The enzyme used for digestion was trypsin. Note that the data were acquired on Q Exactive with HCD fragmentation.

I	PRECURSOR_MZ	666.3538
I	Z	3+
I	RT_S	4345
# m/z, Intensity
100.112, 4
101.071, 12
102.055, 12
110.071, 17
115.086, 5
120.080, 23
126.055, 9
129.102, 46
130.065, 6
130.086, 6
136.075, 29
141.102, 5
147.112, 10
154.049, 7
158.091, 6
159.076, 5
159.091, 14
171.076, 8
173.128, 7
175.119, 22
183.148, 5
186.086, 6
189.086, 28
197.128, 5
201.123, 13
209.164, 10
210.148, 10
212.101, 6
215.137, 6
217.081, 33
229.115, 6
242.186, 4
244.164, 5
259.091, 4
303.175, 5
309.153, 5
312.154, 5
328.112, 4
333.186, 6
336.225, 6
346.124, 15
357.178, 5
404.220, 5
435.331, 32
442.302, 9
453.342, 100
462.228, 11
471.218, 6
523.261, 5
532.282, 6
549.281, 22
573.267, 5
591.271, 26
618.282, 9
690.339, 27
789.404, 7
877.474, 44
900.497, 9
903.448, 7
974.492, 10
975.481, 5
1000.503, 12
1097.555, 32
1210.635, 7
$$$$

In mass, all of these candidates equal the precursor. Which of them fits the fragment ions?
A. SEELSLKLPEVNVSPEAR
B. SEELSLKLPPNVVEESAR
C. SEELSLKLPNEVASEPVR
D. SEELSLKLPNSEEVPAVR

B fits best. Compare the matched b and y ions: 8 for A, 14 for B, 8 for C and 8 for D.

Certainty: almost certain, 99%
Identified fragments:
* 175.119 = y1
* 333.186 = y3
* 462.228 = y4
* 591.271 = y5
* 690.339 = y6
* 789.404 = y7
* 903.448 = y8
* 1000.503 = y9
* 1097.555 = y10
* 549.281 = y10++
* 1210.635 = y11
* 217.081 = b2
* 346.124 = b3
* 900.497 = b8
* 158.091 = y1-NH3
* 328.112 = b3-H2O
* 189.086 = a2
* 309.153 = internal PPN
* 442.302 = internal LSLK
* 102.055 = imm(E)